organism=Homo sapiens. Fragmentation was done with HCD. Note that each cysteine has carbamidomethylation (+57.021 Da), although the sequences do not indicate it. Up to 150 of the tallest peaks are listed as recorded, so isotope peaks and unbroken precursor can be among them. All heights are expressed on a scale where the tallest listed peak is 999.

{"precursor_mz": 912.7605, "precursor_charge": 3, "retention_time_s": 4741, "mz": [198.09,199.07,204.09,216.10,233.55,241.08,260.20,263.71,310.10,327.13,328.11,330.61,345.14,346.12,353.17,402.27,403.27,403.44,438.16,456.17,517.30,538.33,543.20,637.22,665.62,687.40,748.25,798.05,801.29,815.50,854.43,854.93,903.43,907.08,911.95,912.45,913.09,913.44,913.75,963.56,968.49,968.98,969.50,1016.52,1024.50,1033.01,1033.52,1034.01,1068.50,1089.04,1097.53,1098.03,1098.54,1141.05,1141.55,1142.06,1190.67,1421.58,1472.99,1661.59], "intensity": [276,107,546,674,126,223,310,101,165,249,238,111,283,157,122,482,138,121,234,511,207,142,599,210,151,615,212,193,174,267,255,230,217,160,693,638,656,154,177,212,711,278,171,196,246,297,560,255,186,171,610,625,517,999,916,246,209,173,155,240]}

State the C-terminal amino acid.
K = lysine.

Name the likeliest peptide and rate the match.
(-17.03)-QESQSEEIDCNDKDLFKAVDAALK - secure

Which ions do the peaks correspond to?
y20++ at 1141.05; y20++ isotope at 1141.55; y17++ at 968.49; internal-SQ at 216.10; y19++ isotope at 1098.03; y7 at 687.40; y19++ at 1097.53; b5 at 543.20; y18++ isotope at 1033.52; y19++ 2nd isotope at 1098.54; b4 at 456.17; y4 at 402.27; y2 at 260.20; y18++ at 1033.01; internal-ESQ at 345.14; y17++ isotope at 968.98; internal-SQ-H2O at 198.09; y8 at 815.50; y15++ at 854.43; internal-ESQ-H2O at 327.13; y20++ 2nd isotope at 1142.06; y18-NH3++ at 1024.50; b14 at 1661.59; b3 at 328.11; b4-H2O at 438.16; y15++ isotope at 854.93; b2 at 241.08; y16-NH3++ at 903.43; y11 at 1190.67; y5 at 517.30; b7 at 801.29; b3-H2O at 310.10; precursor-NH3+++ at 907.08; internal-SEE at 346.12; y10++ at 538.33; y4 isotope at 403.27

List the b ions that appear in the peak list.
b2, b3, b4, b5, b7 and b14.